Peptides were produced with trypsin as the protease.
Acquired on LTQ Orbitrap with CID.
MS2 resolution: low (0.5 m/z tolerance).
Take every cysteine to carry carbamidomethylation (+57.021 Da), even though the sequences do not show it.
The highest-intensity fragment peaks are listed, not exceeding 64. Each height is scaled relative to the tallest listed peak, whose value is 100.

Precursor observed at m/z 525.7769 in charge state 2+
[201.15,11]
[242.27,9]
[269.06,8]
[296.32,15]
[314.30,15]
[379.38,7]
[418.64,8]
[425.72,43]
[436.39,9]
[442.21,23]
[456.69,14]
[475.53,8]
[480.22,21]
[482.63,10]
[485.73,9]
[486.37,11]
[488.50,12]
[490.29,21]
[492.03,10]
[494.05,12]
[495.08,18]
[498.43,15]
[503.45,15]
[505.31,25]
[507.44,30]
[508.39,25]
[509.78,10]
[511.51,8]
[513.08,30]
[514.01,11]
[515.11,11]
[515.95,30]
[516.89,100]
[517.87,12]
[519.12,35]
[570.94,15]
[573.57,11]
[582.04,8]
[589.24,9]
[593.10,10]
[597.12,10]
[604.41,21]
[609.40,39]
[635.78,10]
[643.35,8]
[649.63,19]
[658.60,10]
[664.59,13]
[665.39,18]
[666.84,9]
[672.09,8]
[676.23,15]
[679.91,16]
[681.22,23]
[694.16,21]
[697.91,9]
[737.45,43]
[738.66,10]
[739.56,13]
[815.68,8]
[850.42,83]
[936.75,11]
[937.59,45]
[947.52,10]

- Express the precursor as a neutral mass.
  From (m/z − 1.00728) × 2 we get 1049.539 Da.

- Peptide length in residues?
  9 residues long.

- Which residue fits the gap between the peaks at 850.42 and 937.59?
  The two peaks differ by 87.17; this matches serine (S), residue mass 87.03.

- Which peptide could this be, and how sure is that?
  ISLQEAFDK
Assignment confidence: firm, 99%
Next best: nothing close

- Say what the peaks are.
  480.22 is y4, 609.40 is y5, 737.45 is y6, 850.42 is y7, 425.72 is y7^2+, 937.59 is y8, 201.15 is b2, 314.30 is b3, 296.32 is b3-18, 516.89 is p-18^2+